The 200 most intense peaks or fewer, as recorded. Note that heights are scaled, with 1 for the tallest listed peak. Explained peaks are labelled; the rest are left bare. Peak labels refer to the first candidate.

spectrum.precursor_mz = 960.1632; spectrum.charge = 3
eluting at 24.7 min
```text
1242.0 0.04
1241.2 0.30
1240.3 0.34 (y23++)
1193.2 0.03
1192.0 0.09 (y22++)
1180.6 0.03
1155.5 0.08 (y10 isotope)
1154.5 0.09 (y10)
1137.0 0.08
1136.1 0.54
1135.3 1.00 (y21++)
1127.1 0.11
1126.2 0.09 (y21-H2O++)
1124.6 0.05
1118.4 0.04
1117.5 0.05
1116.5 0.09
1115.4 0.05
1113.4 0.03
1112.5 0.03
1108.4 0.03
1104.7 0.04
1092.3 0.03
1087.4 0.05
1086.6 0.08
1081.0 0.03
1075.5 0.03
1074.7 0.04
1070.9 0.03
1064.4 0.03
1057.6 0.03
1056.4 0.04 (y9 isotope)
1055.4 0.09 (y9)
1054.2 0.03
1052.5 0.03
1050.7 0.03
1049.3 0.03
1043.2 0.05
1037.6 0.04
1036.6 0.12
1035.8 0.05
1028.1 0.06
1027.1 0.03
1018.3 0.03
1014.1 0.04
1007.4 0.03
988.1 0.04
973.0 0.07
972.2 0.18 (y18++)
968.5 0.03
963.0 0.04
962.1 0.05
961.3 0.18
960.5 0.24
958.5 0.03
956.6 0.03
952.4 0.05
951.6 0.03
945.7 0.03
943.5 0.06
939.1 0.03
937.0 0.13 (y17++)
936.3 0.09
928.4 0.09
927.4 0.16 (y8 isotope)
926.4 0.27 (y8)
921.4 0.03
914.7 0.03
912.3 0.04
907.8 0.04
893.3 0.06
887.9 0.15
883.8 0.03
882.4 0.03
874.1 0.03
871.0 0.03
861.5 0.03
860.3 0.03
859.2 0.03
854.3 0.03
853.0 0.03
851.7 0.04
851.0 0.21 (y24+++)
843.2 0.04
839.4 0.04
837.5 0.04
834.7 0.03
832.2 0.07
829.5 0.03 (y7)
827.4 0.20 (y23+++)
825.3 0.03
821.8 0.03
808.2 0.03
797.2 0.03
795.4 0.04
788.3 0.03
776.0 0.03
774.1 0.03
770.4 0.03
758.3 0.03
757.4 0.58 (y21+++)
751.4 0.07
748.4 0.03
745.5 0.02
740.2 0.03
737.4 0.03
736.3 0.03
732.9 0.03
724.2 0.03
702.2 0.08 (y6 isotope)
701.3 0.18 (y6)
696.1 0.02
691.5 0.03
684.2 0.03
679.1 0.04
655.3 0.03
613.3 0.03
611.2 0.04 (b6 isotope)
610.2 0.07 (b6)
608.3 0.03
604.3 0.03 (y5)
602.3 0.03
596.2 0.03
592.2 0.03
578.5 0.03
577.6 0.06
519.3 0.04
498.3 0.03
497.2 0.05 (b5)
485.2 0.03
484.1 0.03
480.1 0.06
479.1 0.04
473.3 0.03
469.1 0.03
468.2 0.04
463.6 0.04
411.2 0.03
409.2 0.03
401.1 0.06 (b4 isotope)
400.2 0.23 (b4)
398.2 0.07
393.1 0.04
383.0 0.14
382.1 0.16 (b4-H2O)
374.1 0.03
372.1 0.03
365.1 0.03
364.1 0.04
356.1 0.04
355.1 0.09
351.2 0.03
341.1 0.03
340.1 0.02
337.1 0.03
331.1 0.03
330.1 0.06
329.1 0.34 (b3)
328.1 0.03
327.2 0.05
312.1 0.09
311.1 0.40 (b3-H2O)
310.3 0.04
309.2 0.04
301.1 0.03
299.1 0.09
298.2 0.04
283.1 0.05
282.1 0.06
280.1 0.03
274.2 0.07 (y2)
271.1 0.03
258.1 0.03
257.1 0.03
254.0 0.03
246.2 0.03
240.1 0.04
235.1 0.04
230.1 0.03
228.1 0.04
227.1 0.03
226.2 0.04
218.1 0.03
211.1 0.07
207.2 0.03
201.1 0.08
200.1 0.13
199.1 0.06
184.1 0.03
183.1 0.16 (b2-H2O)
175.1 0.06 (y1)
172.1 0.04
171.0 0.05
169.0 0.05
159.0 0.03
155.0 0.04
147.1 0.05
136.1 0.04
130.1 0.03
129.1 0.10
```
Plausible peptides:
* EAQAPLPTQASTSTLLDVEPKPSNEVR | 0.99
Molecular formula: C123H204N34O45
Theoretical neutral mass: 2877.4720 Da
Error: -1.5 ppm
Intensity explained: 40%
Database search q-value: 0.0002
Stretches of unproven order: E1-Q3, P7-Q9, S11-D17, S23-E25

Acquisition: Species listed for the study: Drosophila melanogaster and Homo sapiens. Digested with trypsin. Data were collected on Orbitrap Fusion. MS2 resolution: low (0.5 m/z tolerance).